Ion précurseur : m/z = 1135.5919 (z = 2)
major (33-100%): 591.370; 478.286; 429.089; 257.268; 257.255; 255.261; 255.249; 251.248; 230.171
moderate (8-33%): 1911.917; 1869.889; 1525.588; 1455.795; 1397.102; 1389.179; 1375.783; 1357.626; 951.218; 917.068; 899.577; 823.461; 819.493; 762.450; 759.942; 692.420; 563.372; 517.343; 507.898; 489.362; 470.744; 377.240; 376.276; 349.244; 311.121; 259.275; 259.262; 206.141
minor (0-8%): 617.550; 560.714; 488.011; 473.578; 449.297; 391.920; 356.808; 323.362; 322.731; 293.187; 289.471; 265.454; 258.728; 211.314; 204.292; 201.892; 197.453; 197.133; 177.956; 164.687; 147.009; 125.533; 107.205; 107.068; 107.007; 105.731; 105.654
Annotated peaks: 376.276 y1 +K[TMT6plex]; 489.362 y2 +L; 819.493 y5 +C[Carbamidomethyl]AV; 377.240 b1 +[TMT6plex]-F; 478.286 b2 +T; 591.370 b3 +I; 692.420 b4 +T; 349.244 a1; 563.372 a3; 230.171 tag ion
Proposed peptide: [TMT6plex]-FTITAGSGEGADDC[Carbamidomethyl]AVLK[TMT6plex] [0.90]
Modifications: a TMT 6/10/11-plex tag on the N-terminus, carbamidomethylation on C14 and a TMT 6/10/11-plex tag on K18 | Calculated mass: 2269.1666 Da | Share of listed intensity explained: 27% | Cleavages seen: 7 of 17 | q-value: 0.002 | Protein match: Protein NATD1 (A0A3Q2G7Z1) | Taxon: Cyprinodon variegatus | Residues the ladder does not order: A5-D13, C14-V16

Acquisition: Sample: Cyprinodon variegatus. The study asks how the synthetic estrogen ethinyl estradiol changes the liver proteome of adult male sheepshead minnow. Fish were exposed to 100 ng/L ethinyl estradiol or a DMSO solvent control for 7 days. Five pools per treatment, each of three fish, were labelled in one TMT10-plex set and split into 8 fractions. Experimental condition: run type: fraction series; material: liver; sex: male; TMT mix: 5 ethinyl estradiol 100 ng/L pools and 5 solvent control (DMSO) pools; time: 7 days exposure. The sample was digested using trypsin. Source instrument: LTQ Orbitrap Elite.